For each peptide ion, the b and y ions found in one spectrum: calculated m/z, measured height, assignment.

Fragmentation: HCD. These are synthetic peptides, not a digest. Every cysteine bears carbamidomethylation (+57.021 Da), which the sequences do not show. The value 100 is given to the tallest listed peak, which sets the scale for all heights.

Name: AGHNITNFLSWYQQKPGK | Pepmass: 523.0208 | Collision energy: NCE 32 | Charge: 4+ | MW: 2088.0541
Product m/z, relative abundance, assignment
129.066, 2, b2+
147.113, 17, y1+
204.134, 9, y2+
247.130, 5, b5++
266.125, 6, b3+
297.653, 9, b6++
301.187, 58, y3+
343.203, 4, y6++
354.675, 6, b7++
380.168, 16, b4+
424.735, 25, y7++
428.209, 10, b8++
429.282, 16, y4+
493.252, 22, b5+
517.775, 25, y8++
557.341, 21, y5+
561.291, 100, y9++
594.299, 9, b6+
617.833, 31, y10++
685.399, 27, y6+
708.342, 35, b7+
748.388, 7, y12++
848.462, 55, y7+
855.411, 29, b8+
1034.542, 6, y8+
1121.574, 9, y9+
//

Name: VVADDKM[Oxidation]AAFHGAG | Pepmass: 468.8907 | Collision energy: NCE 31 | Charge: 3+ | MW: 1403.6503
Product m/z, relative abundance, assignment
147.076, 3, y2+
199.144, 46, b2+
204.098, 5, y3+
270.181, 3, b3+
341.157, 35, y4+
453.219, 13, y9++
488.225, 32, y5+
510.732, 37, y10++
559.262, 12, y6+
568.245, 19, y11++
603.764, 100, y12++
630.299, 21, y7+
653.298, 33, y13++
777.335, 20, y8+
905.430, 2, y9+
1020.457, 2, y10+
1135.484, 2, y11+
//

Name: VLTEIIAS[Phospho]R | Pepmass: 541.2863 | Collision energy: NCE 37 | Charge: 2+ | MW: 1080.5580
Product m/z, relative abundance, assignment
175.119, 36, y1+
213.160, 100, b2+
314.207, 18, b3+
320.165, 2, y5++
342.117, 4, y2+
413.154, 5, y3+
443.250, 12, b4+
526.238, 13, y4+
639.323, 18, y5+
768.365, 6, y6+
869.413, 20, y7+
982.497, 3, y8+
//

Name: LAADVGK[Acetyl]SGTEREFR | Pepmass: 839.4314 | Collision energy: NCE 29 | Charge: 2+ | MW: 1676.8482
Product m/z, relative abundance, assignment
175.119, 13, y1+
185.128, 12, b2+
256.166, 1, b3+
322.187, 30, y2+
371.193, 9, b4+
451.230, 4, y3+
470.261, 2, b5+
576.294, 2, y9++
604.805, 6, y10++
607.331, 7, y4+
654.339, 100, y11++
711.852, 7, y12++
747.371, 2, y13++
782.889, 1, y14++
981.475, 1, y8+
1208.602, 1, y10+
1356.675, 11, b13+
1503.744, 3, b14+
//

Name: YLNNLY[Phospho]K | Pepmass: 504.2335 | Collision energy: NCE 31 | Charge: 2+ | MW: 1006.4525
Product m/z, relative abundance, assignment
147.113, 8, y1+
277.155, 20, b2+
390.142, 53, y2+
391.198, 3, b3+
422.702, 3, y6++
503.227, 23, y3+
617.269, 25, y4+
731.312, 100, y5+
844.396, 30, y6+
//

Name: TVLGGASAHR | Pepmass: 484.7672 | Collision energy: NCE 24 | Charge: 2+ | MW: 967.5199
Product m/z, relative abundance, assignment
175.119, 3, y1+
201.123, 65, b2+
299.656, 3, y6++
312.178, 2, y2+
314.207, 12, b3+
328.167, 7, y7++
371.229, 3, b4+
383.215, 3, y3+
384.709, 95, y8++
434.243, 6, y9++
470.247, 10, y4+
541.284, 5, y5+
598.306, 16, y6+
655.327, 69, y7+
768.411, 100, y8+
794.416, 1, b9+
//

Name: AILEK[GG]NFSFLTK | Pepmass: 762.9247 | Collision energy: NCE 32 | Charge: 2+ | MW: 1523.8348
Product m/z, relative abundance, assignment
147.113, 31, y1+
185.128, 97, b2+
248.160, 64, y2+
298.213, 32, b3+
361.245, 32, y3+
427.255, 9, b4+
508.313, 28, y4+
549.801, 28, y8++
595.345, 49, y5+
614.322, 22, y9++
669.393, 8, b5+
670.864, 63, y10++
727.406, 7, y11++
742.413, 43, y6+
783.436, 3, b6+
856.456, 100, y7+
930.504, 4, b7+
1017.536, 4, b8+
1098.594, 78, y8+
1164.605, 6, b9+
1227.637, 74, y9+
1277.689, 3, b10+
1340.721, 64, y10+
1378.737, 2, b11+
//

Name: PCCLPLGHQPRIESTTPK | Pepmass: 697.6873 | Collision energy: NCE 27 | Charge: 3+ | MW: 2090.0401
Product m/z, relative abundance, assignment
147.113, 2, y1+
244.166, 29, y2+
258.091, 21, b2+
345.213, 1, y3+
418.121, 19, b3+
514.790, 3, y9++
531.205, 17, b4+
533.293, 3, y5+
578.820, 1, y10++
647.349, 3, y11++
675.860, 9, y12++
732.402, 3, y13++
741.342, 2, b6+
779.885, 2, b13++
780.928, 100, y14++
798.364, 1, b7+
837.470, 24, y15++
873.924, 4, b15++
917.486, 54, y16++
924.448, 25, b16++
935.423, 2, b8+
997.501, 20, y17++
1028.573, 4, y9+
1063.481, 1, b9+
//

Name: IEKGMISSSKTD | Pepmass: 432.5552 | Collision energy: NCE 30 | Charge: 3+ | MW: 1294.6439
Product m/z, relative abundance, assignment
134.045, 6, y1+
235.092, 19, y2+
243.134, 22, b2+
269.129, 7, y5++
280.149, 4, b5++
312.645, 6, y6++
363.187, 29, y3+
371.229, 6, b3+
380.207, 4, b7++
428.250, 21, b4+
450.219, 51, y4+
527.266, 15, y10++
531.287, 32, b10++
537.251, 65, y5+
559.291, 69, b5+
591.787, 22, y11++
624.284, 100, y6+
672.375, 12, b6+
737.368, 12, y7+
925.430, 13, y9+
//